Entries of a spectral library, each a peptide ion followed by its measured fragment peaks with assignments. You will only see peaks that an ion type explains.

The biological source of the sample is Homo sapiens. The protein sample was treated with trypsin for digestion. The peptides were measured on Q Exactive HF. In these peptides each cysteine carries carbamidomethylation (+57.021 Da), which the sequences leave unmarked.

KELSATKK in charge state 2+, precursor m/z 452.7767
129.103 999 y1-H2O
130.086 96 y1-NH3
147.113 192 y1
230.152 70 a2
240.135 63 b2-H2O
241.118 56 b2-NH3
275.209 65 y2
444.264 73 precursor-NH3²⁺
534.317 57 y5
647.408 227 y6
776.446 300 y7
Assignment confidence: 99%

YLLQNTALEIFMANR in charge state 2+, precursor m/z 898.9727
120.081 156 immonium F
136.076 579 immonium Y
242.149 219 int(LQ)
249.159 812 a2
277.153 999 b2
355.232 156 int(LLQ)
638.308 250 y5
751.385 262 y6
880.438 230 y7
993.508 196 y8
1064.536 663 y9
1165.583 341 y10
1279.639 940 y11
Assignment confidence: 99%

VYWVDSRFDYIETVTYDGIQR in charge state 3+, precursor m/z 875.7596
136.076 873 immonium Y
159.092 752 immonium W
173.128 78 int(TV-CO)
175.119 252 y1
201.123 65 int(TV)
235.144 626 a2
263.139 230 b2
286.152 70 y2-NH3
303.176 54 y2
350.148 47 int(YW)
449.217 161 b3
473.283 868 y4
588.312 296 y5
751.377 449 y6
852.420 999 y7
878.432 42 b14-H2O²⁺
951.487 284 y8
981.976 240 y16²⁺
1039.491 68 y17²⁺
1052.524 237 y9
1089.027 76 y18²⁺
1168.534 216 b9
1173.046 143 y19-H2O²⁺
1181.576 237 y10
1182.058 145 y19²⁺
1331.610 307 b10
1444.675 68 b11
1573.741 71 b12
Assignment confidence: 99%

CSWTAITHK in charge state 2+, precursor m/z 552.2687
110.072 467 immonium H
129.102 196 y1-H2O
130.086 118 y1-NH3
133.043 593 a1
147.113 257 y1
159.092 999 immonium W
211.119 42 int(TH-CO)
220.075 879 a2
221.102 36 int(TH-H2O)
230.059 187 b2-H2O
239.114 409 int(TH)
246.125 34 int(SW-CO)
248.070 733 b2
266.161 422 y2-H2O
274.116 63 int(SW)
284.171 623 y2
352.197 54 int(ITH)
367.209 56 y3-H2O
385.219 756 y3
416.138 284 b3-H2O
434.153 209 b3
472.249 41 y8²⁺
498.306 209 y4
517.187 65 b4-H2O
569.342 519 y5
652.377 144 y6-H2O
670.388 807 y6
838.457 69 y7-H2O
856.465 638 y7
925.496 55 y8-H2O
943.493 197 y8
Assignment confidence: 99%

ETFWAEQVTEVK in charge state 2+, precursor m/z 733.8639
120.081 999 immonium F
129.102 418 y1-H2O
147.113 124 y1
159.091 605 immonium W
213.086 431 b2-H2O
231.096 116 b2
246.181 123 y2
334.155 117 int(FW)
360.152 144 b3-H2O
476.270 155 y4
546.226 116 b4-H2O
575.336 139 y5
832.435 181 y7
903.472 697 y8
1236.617 128 y10
Assignment confidence: 99%

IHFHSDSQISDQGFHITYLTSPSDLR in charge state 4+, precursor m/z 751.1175
101.071 84 immonium Q
110.072 377 immonium H
120.080 66 immonium F
136.075 212 immonium Y
175.118 171 y1
185.091 66 int(SP)
223.154 96 a2
251.150 384 b2
285.134 98 int(HF)
288.203 999 y2
294.159 240 y5²⁺
337.673 56 y6²⁺
369.169 72 b6²⁺
398.216 200 b3
403.230 50 y3
412.689 51 b7²⁺
467.709 302 b8-H2O²⁺
476.716 405 b8²⁺
490.256 70 y4
533.256 68 b9²⁺
535.275 50 b4
587.315 761 y5
674.350 352 y6
737.327 57 b6
775.395 463 y7
806.350 74 b7-H2O
859.431 62 y15-NH3²⁺
868.887 150 b15²⁺
888.466 194 y8
925.438 73 b16²⁺
952.418 238 b8
966.943 91 b17-H2O²⁺
968.957 217 y17²⁺
975.961 84 b17²⁺
976.457 156 b17²⁺ iso1
1025.508 61 y18²⁺
1048.977 97 b18-NH3²⁺
1051.532 174 y9
1057.503 54 b18²⁺
1152.597 294 y10
1265.659 52 y11
1402.732 60 y12
Assignment confidence: 99%